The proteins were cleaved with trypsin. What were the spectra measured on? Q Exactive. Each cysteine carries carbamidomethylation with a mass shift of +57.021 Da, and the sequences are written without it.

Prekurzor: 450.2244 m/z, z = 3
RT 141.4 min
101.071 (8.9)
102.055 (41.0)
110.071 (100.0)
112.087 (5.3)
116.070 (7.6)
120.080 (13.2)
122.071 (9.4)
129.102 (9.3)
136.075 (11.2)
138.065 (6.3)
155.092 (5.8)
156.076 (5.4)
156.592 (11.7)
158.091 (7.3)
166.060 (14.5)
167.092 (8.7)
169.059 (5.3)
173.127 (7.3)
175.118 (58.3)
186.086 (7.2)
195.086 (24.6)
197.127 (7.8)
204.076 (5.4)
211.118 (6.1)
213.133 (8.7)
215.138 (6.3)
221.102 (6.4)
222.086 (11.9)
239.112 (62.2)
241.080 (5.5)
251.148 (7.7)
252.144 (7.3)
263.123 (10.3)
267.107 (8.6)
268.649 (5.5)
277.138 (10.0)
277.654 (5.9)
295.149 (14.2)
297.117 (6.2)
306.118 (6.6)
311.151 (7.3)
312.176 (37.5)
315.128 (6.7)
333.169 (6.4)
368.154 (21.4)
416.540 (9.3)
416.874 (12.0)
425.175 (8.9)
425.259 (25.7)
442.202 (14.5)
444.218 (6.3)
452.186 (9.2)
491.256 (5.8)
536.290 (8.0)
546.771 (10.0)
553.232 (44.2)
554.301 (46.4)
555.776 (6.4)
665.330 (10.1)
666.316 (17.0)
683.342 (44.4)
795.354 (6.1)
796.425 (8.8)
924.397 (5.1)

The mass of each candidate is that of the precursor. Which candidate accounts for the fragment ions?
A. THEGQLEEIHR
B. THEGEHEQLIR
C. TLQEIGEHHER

Candidate A, THEGQLEEIHR. Matched b and y ions stand at 18 for A, 6 for B and 2 for C.

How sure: near certain
Fragment annotation: y1 at 175.118, y2 at 312.176, y2^2 at 156.592, y3 at 425.259, y3^2 at 213.133, y4 at 554.301, y4^2 at 277.654, y5 at 683.342, y6 at 796.425, y8^2 at 491.256, y9^2 at 555.776, y10^3 at 416.540, b2 at 239.112, b3 at 368.154, b4 at 425.175, b5 at 553.232, b6 at 666.316, b7 at 795.354, b8 at 924.397, y1-NH3 at 158.091, y2-NH3 at 295.149, y4-H2O at 536.290, y4-H2O^2 at 268.649, y5-H2O at 665.330, y5-H2O^2 at 333.169, y9-H2O^2 at 546.771, b2-H2O at 221.102, a2 at 211.118, p-H2O^3 at 444.218, internal GQ at 186.086, internal IH at 251.148, internal HE at 267.107, internal EGQ-H2O at 297.117, internal EGQ at 315.128, internal HEGQ at 452.186, immonium Q at 101.071, immonium E at 102.055, immonium H at 110.071, immonium R-NH3 at 112.087, y10^3 iso1 at 416.874